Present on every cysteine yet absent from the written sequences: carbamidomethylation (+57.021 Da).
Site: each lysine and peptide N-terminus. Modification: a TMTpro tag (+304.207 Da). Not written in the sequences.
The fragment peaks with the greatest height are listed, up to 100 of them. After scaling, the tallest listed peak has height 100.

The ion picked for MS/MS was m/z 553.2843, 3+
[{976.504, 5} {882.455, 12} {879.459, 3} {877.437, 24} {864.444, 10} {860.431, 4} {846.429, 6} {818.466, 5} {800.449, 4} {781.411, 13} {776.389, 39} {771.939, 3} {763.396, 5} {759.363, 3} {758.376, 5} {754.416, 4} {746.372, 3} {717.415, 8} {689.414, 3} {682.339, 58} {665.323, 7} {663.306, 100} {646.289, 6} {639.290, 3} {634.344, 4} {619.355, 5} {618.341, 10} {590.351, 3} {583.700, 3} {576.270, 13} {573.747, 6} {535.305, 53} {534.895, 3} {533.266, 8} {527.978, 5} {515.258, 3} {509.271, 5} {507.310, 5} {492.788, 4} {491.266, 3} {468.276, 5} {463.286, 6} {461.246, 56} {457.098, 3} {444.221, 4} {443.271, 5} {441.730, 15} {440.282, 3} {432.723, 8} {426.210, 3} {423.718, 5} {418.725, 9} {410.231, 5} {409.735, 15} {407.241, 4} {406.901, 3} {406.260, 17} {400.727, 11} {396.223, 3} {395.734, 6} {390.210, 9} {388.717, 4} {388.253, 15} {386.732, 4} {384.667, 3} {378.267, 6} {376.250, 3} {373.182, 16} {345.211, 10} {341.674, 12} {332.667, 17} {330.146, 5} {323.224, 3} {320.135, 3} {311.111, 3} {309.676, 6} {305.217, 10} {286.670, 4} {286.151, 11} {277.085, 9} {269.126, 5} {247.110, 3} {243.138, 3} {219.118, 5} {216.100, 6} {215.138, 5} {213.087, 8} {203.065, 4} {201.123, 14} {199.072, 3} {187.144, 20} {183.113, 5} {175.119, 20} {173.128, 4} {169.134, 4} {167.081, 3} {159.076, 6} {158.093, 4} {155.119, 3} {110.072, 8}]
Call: TEM[Oxidation]VTISDASQR
Posterior probability: 0.99
Chemical formula: C61[13C]7H117N17[15N]2O26S
Theoretical neutral mass: 1656.8313 Da
Error: -0.2 ppm
Intensity explained: 63%
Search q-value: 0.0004
Peak labels:
663.306  y6
682.339  b3
461.246  y4
535.305  b2
776.389  y7
877.437  y8
187.144  int. TI-CO
175.119  y1
406.260  b1
373.182  y3-NH3
201.123  int. VT
576.270  y5
781.411  b4
882.455  b5
286.151  y2-NH3
864.444  b5-H2O
305.217  cleaved tag
618.341  b3-CH4SO
277.085  int. EM[Oxidation]
390.210  y3
717.415  b4-CH4SO
159.076  int. AS
378.267  a1
216.100  int. SQ
507.310  a2
763.396  b4-H2O
183.113  int. VT-H2O
976.504  y9
215.138  int. TI
758.376  y7-H2O
158.093  y1-NH3
203.065  int. SD
444.221  y4-NH3
173.128  int. VT-CO
759.363  y7-NH3
247.110  int. M[Oxidation]V

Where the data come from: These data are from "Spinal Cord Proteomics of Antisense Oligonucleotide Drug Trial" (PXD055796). The sample was sourced from Homo sapiens. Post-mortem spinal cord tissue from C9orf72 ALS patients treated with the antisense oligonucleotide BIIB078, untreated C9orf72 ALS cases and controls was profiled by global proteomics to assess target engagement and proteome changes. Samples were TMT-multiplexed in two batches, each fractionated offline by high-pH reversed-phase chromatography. Sample details: run type: fraction series; material: spinal cord tissue; extract: high-pH reversed-phase peptide fraction; fraction: 60. Proteolytic enzyme: trypsin. Instrument: Orbitrap Astral (fragmentation by HCD).